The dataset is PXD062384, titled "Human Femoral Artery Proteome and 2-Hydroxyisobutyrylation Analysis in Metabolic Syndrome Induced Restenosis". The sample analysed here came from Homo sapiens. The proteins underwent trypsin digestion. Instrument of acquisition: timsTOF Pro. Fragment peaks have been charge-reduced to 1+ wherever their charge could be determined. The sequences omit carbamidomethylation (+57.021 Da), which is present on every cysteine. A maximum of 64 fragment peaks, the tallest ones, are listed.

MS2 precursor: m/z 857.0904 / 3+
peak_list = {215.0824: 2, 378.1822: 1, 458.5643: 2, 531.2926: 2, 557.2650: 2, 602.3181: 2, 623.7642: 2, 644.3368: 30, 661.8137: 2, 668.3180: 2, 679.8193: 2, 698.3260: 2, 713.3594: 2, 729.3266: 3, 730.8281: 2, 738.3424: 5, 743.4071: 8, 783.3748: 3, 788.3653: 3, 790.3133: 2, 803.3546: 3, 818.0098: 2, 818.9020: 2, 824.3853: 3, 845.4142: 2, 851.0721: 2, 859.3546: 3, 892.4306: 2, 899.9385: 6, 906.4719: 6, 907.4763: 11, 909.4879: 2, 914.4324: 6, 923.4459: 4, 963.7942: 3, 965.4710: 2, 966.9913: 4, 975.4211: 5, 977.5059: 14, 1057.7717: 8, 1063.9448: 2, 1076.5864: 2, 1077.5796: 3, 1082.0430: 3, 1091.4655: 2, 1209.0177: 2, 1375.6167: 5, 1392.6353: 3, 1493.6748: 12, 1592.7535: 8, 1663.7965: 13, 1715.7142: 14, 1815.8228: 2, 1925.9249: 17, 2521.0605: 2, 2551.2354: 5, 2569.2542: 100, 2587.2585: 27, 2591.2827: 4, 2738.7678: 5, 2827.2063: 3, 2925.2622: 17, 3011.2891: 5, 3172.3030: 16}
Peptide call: KT[-18.0106]HIQDNHDGTYTVAYVPDVTGR [long shot, 10%]; else KTHIQDNHDGT[-18.0106]YTVAYVPDVTGR [long shot, 10%]; else KTHIQD[-18.0106]NHDGTYTVAYVPDVTGR [long shot, 10%]; else KTHIQDNHD[-18.0106]GTYTVAYVPDVTGR [long shot, 10%]
Neutral mass: 2568.249 Da
Assigned peaks under the best match: y6 644.3368, b13-H2O++ 738.3424, y7 743.4071, b14-NH3++ 788.3653, y8 906.4719, y9 977.5059, y10 1076.5864, b12-NH3 1375.6167, b12 1392.6353, b13 1493.6748, b14 1592.7535, b15 1663.7965, b17 1925.9249, precursor 2569.2542